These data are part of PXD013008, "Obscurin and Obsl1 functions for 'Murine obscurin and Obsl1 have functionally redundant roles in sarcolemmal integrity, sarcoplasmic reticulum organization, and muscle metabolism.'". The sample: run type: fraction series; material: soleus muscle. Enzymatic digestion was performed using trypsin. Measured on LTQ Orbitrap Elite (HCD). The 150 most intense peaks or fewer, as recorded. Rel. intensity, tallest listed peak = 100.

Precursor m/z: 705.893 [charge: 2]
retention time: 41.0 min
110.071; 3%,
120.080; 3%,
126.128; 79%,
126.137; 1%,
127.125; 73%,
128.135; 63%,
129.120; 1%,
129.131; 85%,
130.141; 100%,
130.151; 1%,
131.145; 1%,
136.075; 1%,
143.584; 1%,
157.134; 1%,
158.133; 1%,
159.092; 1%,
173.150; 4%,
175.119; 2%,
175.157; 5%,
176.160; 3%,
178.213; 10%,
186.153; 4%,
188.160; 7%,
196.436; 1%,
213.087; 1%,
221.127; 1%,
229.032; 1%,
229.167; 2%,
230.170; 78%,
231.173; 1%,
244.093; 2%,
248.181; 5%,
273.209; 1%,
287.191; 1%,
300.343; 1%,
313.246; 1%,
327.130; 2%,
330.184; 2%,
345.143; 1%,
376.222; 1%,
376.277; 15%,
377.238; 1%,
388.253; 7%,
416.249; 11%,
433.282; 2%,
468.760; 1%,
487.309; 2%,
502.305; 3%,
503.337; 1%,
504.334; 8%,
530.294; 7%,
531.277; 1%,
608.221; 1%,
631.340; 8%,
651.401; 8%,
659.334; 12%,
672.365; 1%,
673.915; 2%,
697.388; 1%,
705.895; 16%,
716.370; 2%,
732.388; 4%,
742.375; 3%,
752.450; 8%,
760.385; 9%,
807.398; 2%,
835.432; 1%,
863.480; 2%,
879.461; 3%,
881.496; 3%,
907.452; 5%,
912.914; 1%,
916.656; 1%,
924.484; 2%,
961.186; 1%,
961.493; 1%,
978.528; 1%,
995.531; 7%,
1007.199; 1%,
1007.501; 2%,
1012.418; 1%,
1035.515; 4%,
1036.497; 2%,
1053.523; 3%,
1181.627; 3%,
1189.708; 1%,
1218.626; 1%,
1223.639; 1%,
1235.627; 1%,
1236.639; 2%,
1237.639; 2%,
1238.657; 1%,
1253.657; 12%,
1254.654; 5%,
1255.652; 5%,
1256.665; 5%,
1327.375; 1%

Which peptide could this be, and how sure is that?
(tmt)-WNETFQK(tmt) (99%)

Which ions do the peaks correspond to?
imm F at 120.080 | reporter ion at 126.128 | reporter ion at 127.125 | reporter ion at 128.135 | reporter ion at 129.131 | reporter ion at 130.141 | reporter ion at 131.145 | imm W at 159.092 | whole tag at 230.170 | whole tag isotope at 231.173 | int NET-H2O at 327.130 | int NET at 345.143 | y(1) at 376.277 | a(1) at 388.253 | b(1) at 416.249 | y(2)-NH3 at 487.309 | a(2) at 502.305 | y(2) at 504.334 | b(2) at 530.294 | a(3) at 631.340 | y(3) at 651.401 | b(3) at 659.334 | precursor-NH3++ at 697.388 | precursor++ at 705.895 | a(4) at 732.388 | b(4)-H2O at 742.375 | y(4) at 752.450 | b(4) at 760.385 | y(5)-H2O at 863.480 | a(5) at 879.461 | y(5) at 881.496 | b(5) at 907.452 | y(6) at 995.531 | b(6) at 1035.515